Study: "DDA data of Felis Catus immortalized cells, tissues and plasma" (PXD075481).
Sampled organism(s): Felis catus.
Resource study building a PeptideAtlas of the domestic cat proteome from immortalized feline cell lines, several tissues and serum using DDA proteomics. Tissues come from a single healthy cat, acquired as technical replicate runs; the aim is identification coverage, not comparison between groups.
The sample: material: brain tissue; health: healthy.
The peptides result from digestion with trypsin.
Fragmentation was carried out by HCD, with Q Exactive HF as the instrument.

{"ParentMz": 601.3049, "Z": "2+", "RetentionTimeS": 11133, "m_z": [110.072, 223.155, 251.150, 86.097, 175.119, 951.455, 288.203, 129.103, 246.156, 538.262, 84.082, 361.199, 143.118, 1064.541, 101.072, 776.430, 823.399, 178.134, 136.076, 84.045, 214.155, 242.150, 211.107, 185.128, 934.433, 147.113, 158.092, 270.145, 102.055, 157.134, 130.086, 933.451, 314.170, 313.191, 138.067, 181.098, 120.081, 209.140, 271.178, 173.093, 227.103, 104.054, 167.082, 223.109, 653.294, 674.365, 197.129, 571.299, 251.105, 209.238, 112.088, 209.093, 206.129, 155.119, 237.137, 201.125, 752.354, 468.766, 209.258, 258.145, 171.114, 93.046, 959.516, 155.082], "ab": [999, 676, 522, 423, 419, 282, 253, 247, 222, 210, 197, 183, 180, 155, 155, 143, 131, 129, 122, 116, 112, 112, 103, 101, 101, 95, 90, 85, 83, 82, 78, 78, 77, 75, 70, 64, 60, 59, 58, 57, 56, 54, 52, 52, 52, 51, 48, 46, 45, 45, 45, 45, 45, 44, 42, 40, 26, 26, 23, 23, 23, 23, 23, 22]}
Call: HLQAVDYEAR
Confidence in the match: very strong, 99%
Modified residues: none
Formula: C52H80N16O17
Cleavages seen: 8 of 9
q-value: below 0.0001
Taxon: Felis catus
Observed mass: 1200.595 Da
Order taken from the database: Y7-E8
Ions assigned:
immonium E-H2O	84.05
immonium L/I	86.10
immonium Q	101.07
immonium E	102.06
immonium H	110.07
immonium R-NH3	112.09
immonium Y	136.08
internal-AV-CO	143.12
y1-NH3	158.09
internal-AV	171.11
y1	175.12
internal-LQ-CO	214.16
a2	223.16
internal-LQ	242.15
y2	246.16
b2	251.15
b3-H2O	361.20
y4	538.26
y5	653.29
y6	752.35
y7	823.40
y8-H2O	933.45
y8-NH3	934.43
y8	951.46
y9	1064.54